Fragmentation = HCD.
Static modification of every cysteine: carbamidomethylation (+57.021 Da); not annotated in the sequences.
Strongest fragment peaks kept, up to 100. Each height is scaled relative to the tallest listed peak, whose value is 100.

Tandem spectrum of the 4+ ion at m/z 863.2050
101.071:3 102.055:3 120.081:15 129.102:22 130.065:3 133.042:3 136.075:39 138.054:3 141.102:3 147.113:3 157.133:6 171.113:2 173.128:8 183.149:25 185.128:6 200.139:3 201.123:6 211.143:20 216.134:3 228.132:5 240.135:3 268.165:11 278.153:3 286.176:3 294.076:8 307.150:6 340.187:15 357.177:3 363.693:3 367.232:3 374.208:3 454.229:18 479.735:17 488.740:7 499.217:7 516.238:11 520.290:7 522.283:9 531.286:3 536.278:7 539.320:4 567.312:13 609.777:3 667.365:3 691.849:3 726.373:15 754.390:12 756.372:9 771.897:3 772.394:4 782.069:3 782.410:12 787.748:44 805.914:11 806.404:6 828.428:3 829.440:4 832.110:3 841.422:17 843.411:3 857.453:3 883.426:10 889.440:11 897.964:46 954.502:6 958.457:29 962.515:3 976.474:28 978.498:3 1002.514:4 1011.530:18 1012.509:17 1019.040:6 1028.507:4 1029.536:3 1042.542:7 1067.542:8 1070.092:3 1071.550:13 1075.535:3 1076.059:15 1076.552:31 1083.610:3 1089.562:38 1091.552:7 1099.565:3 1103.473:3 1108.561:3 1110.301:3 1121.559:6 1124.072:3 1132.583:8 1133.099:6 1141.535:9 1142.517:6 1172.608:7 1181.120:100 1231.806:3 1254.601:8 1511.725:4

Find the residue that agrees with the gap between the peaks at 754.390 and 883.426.
The spacing comes out at 129.036. That corresponds to glutamate (E), residue mass 129.043.

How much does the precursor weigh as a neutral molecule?
A neutral mass of 3448.791 Da follows from (m/z − 1.00728) × 4.

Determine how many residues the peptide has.
30 amino acid residues.

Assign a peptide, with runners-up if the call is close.
SKGDQPLYSIPIENILAVEKLEEESFKMKN
Certainty: very strong

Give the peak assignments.
101.071: imm Q; 102.055: imm E; 120.081: imm F; 136.075: imm Y; 157.133: LA-CO internal; 171.113: AV internal; 173.128: SI-CO internal; 183.149: PL-CO internal; 185.128: LA internal; 200.139: NI-CO internal; 201.123: SI internal; 211.143: PL internal; 216.134: b2+; 228.132: NI internal; 307.150: b6++; 340.187: PIE internal; 357.177: IEN internal; 363.693: b7++; 374.208: PLY internal; 454.229: DQPL internal; 479.735: b9-H2O++; 488.740: b9++; 499.217: b5-NH3+; 516.238: b5+; 520.290: y4+; 536.278: b10-H2O++; 567.312: PIENI internal; 667.365: y5+; 691.849: y11++; 726.373: b7+; 754.390: y6+; 756.372: y12++; 771.897: b14++; 772.394: b14++ iso1; 787.748: y20+++; 805.914: y13++; 828.428: b15++; 841.422: y14++; 883.426: y7+; 889.440: b8+; 897.964: y15++; 954.502: y16++; 958.457: b9-H2O+; 976.474: b9+; 1002.514: y17-H2O++; 1011.530: y17++; 1067.542: y18-NH3++; 1071.550: b10-H2O+; 1076.059: y18++; 1076.552: y18++ iso1; 1089.562: b10+; 1124.072: y19-NH3++; 1132.583: y19++; 1141.535: y9+; 1172.608: y20-NH3++; 1181.120: y20++; 1254.601: y10+; 1511.725: y12+